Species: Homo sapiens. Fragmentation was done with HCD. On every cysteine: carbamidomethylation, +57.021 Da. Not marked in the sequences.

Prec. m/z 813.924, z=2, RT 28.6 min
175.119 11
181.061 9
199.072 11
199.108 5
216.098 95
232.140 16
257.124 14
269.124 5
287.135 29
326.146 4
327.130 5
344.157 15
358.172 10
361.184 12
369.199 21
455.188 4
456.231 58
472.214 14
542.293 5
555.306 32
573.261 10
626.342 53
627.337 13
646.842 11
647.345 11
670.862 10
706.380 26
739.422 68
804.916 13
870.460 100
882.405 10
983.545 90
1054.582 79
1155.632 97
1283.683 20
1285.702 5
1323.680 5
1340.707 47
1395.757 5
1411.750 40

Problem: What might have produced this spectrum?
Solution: SQAGQTALMLAVSHGR 99%

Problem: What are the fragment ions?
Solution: y1 at 175.119 | b2-NH3 at 199.072 | b2 at 216.098 | y2 at 232.140 | QAG internal at 257.124 | b3-H2O at 269.124 | b3 at 287.135 | b4-H2O at 326.146 | b4-NH3 at 327.130 | b4 at 344.157 | AGQT internal at 358.172 | y3 at 369.199 | b5-NH3 at 455.188 | y4 at 456.231 | b5 at 472.214 | y5 at 555.306 | b6 at 573.261 | y6 at 626.342 | y13++ at 670.862 | y14++ at 706.380 | y7 at 739.422 | precursor-H2O++ at 804.916 | y8 at 870.460 | y9 at 983.545 | y10 at 1054.582 | y11 at 1155.632 | y12 at 1283.683 | y13-NH3 at 1323.680 | y13 at 1340.707 | y14 at 1411.750

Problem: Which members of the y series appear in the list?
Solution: y1, y2, y3, y4, y5, y6, y7, y8, y9, y10, y11, y12, y13 and y14.

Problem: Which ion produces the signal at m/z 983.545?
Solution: The identity of the m/z 983.545 peak is y9: the last 9 residues (LMLAVSHGR), charge 1+.

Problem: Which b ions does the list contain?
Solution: b2, b3, b4, b5 and b6.